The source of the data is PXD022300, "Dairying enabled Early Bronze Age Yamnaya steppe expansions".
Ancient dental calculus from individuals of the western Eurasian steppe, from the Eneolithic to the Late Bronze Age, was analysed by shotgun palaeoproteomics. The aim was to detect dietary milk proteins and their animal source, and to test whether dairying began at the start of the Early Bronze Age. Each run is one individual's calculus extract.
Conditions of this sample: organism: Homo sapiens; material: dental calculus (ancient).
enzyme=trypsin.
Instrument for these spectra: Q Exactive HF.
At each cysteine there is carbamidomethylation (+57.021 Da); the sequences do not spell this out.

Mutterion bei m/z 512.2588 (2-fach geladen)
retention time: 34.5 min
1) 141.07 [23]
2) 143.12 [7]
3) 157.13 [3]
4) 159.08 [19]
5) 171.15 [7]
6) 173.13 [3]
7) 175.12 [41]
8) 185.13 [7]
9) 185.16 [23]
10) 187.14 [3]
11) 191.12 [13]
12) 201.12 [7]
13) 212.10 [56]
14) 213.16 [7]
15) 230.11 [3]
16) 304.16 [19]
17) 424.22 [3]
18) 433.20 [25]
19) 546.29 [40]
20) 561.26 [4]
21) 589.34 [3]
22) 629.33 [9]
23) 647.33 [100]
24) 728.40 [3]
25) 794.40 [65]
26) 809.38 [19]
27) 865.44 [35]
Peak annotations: y1 +R 175.12, y2 +Q[Deamidated] 304.16, y3 +E 433.20, y4 +L 546.29, y5 +T 647.33, y6 +F 794.40, y7 +A 865.44, b2 +GT 159.08, b3 +A 230.11, y7-H2O++ 424.22, b2-H2O 141.07, b3-H2O 212.10
Putative peptide: GTAFTLEQ[Deamidated]R [99%]
Molecular formula: C44H70N12O16 | Theoretical neutral mass: 1022.5033 Da | Intensity explained: 78% | Bonds covered: 7 of 8 | Neutral mass: 1022.503 Da | Residues whose order the peaks leave open: G1-T2